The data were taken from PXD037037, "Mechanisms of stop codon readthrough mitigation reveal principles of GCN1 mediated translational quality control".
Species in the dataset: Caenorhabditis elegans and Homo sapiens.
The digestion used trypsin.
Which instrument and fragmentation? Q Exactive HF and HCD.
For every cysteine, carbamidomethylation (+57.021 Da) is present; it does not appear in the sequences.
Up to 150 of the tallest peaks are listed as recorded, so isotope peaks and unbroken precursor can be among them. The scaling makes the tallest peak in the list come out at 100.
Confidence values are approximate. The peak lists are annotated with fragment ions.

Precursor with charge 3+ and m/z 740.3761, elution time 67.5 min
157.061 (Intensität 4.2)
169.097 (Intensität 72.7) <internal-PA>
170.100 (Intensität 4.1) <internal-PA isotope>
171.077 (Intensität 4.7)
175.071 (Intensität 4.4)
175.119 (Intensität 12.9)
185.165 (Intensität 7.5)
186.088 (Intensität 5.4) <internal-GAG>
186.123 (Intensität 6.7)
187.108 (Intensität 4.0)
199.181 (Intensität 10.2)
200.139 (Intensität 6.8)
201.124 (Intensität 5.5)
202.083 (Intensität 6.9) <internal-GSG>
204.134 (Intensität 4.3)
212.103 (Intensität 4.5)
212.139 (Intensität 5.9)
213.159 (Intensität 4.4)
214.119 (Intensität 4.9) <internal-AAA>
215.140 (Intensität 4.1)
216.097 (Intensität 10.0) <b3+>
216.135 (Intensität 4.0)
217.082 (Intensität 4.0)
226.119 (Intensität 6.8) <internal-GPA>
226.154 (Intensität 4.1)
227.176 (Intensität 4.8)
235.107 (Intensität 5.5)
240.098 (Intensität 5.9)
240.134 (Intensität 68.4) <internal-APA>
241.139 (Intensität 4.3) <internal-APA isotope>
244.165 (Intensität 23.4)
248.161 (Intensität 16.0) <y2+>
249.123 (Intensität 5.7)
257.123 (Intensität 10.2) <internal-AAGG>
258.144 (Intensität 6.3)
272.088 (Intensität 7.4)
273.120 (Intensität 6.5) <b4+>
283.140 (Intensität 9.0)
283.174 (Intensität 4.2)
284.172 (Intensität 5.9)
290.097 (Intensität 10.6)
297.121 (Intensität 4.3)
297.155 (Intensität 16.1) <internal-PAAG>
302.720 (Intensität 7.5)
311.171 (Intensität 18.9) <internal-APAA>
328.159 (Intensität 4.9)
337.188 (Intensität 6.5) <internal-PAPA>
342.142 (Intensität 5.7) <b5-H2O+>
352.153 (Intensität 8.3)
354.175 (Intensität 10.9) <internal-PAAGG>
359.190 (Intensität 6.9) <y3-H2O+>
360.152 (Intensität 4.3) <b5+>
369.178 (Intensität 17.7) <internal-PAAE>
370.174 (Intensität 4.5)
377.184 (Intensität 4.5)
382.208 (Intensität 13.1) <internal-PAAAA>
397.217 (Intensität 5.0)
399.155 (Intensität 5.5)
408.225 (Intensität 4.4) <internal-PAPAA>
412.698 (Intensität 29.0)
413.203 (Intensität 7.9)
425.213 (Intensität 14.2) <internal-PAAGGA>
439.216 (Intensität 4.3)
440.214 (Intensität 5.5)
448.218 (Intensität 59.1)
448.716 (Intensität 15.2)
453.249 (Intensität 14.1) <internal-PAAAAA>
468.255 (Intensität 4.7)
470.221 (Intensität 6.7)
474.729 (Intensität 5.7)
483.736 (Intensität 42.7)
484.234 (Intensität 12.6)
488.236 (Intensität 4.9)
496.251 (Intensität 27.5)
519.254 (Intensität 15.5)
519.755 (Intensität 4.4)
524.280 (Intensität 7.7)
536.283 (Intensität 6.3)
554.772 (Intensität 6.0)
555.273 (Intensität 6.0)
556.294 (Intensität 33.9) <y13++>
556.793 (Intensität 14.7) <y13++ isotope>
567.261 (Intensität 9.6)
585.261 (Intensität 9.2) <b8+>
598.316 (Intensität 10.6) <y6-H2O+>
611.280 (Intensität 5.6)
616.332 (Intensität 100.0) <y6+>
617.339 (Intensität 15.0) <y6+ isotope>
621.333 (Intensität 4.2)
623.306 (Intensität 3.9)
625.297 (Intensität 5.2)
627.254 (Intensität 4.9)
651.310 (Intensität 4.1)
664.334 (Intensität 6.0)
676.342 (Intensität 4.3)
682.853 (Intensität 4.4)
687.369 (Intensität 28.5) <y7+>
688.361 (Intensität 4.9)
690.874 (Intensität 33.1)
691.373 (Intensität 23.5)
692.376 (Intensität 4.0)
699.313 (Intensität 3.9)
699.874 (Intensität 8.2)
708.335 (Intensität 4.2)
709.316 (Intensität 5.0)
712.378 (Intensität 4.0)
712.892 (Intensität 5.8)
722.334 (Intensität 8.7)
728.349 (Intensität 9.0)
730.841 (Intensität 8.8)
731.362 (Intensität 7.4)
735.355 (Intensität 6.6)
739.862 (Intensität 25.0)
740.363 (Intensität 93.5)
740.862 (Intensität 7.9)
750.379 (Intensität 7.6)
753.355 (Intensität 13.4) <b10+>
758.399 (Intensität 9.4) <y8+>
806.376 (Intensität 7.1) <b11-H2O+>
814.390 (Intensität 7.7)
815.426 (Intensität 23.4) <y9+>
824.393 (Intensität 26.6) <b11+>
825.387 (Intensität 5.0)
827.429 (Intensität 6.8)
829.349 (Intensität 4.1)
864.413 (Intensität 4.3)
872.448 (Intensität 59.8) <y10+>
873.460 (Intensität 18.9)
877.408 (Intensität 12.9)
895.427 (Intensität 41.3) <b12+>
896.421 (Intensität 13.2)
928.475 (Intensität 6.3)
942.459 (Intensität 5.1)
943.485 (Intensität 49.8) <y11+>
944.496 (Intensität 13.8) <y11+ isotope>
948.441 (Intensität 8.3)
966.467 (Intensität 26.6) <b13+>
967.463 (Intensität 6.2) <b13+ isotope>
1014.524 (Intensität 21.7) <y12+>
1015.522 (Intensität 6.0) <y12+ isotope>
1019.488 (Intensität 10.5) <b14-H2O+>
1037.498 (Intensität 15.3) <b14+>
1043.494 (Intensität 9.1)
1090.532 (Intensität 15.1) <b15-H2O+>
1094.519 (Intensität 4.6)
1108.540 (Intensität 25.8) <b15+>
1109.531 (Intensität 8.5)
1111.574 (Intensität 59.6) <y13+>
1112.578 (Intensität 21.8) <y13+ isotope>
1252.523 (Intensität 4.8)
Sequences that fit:
* SGAGSGPAPAAAAAAPAAGGAAPAAETK (0.99)
PTMs: none
Molecular formula: C93H151N29O34
Bond coverage: 18 of 27
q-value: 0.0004
Source protein: Large ribosomal subunit protein P1 (rplp-1, P91913)
Termini: one end was not made by the enzyme
Order taken from the database: S1-A3, G6-A8, P9-A10, P23-E26, T27-K28